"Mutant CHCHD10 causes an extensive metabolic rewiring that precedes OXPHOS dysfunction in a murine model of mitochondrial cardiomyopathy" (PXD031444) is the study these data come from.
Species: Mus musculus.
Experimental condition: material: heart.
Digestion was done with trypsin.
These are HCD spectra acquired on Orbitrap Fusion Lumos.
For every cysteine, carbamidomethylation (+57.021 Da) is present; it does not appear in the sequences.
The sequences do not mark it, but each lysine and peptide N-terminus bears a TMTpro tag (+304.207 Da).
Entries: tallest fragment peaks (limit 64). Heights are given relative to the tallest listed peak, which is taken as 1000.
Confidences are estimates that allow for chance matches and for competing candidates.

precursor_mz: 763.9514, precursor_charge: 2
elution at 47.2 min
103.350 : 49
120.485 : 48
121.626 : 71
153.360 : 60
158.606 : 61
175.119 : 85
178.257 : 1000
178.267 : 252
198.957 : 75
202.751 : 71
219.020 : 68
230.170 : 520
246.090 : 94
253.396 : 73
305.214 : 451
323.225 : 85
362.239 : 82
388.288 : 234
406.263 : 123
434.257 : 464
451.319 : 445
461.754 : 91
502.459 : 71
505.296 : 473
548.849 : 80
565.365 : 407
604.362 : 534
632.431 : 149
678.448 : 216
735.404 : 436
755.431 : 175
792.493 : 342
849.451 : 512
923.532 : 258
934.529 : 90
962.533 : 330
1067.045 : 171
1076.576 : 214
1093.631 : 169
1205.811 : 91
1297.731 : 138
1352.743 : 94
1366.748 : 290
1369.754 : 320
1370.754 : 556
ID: EAVMNINK
Confidence: 99%
Bond coverage: 7 of 7
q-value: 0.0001
Species: Mus musculus
Labelled peaks: 604.362: b3+; 849.451: b5+; 505.296: b2+; 434.257: b1+; 305.214: cleaved tag; 451.319: y1+; 735.404: b4+; 565.365: y2+; 792.493: y4+; 962.533: b6+; 923.532: y5+; 678.448: y3+; 1076.576: b7+; 755.431: parent-NH3++; 1093.631: y7+; 406.263: a1+; 246.090: internal MN